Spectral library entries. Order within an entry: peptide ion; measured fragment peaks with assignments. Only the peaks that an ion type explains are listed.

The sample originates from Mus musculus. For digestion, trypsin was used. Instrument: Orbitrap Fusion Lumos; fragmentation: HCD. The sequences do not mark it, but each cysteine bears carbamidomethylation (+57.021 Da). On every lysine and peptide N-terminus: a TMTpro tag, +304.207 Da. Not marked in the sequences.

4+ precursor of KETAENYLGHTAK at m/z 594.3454
110.071 (0.575) H immonium;
136.076 (0.246) Y immonium;
167.093 (0.125) GH-CO internal;
195.088 (0.151) GH internal;
239.114 (0.061) HT internal;
305.215 (0.148) tag ion;
371.730 (0.214) y4-H2O++;
380.736 (0.130) y4++;
400.241 (0.119) y5-H2O++;
433.783 (0.086) b2++;
451.320 (0.568) y1;
484.308 (0.081) b3++;
519.827 (0.157) b4++;
522.357 (0.787) y2;
584.347 (0.346) b5++;
589.843 (0.143) parent-H2O++++;
590.093 (0.197) parent-NH3++++;
605.396 (0.058) y3-H2O;
623.405 (0.725) y3;
641.369 (1.000) b6++;
722.901 (0.643) b7++;
760.463 (0.081) y4;
779.444 (0.205) b8++;
799.475 (0.058) y5-H2O;
807.954 (0.469) b9++;
817.487 (0.214) y5
Confidence in the match: 0.99